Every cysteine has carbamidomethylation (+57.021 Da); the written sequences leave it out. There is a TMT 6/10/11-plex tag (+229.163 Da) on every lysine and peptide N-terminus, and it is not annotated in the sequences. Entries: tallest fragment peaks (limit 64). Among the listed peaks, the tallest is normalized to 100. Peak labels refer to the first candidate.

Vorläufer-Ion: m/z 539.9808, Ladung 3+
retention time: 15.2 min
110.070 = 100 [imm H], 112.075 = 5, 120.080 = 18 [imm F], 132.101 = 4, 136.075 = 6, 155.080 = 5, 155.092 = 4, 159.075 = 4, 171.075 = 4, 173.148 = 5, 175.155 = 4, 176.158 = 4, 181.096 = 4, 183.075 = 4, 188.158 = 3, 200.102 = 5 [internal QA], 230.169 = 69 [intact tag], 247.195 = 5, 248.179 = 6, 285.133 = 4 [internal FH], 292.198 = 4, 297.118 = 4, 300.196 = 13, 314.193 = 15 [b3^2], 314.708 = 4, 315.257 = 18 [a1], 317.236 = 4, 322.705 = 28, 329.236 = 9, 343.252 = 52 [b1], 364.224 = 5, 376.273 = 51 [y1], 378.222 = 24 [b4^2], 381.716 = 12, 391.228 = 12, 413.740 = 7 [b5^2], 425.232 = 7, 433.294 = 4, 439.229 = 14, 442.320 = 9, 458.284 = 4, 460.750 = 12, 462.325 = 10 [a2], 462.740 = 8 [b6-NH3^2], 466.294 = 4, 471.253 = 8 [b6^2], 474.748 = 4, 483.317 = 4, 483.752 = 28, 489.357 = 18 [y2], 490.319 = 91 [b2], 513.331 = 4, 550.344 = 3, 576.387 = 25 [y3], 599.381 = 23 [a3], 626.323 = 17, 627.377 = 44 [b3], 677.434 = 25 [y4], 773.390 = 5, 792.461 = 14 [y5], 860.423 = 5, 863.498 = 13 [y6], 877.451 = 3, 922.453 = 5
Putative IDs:
1) IFHQADTSLK (prob. 99%)
Modifications: only the fixed ones | Theoretical neutral mass: 1616.9292 Da | Backbone bonds with an ion: 9 of 9 | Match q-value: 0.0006

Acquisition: The protease here was trypsin. MS2 fragmentation method: HCD.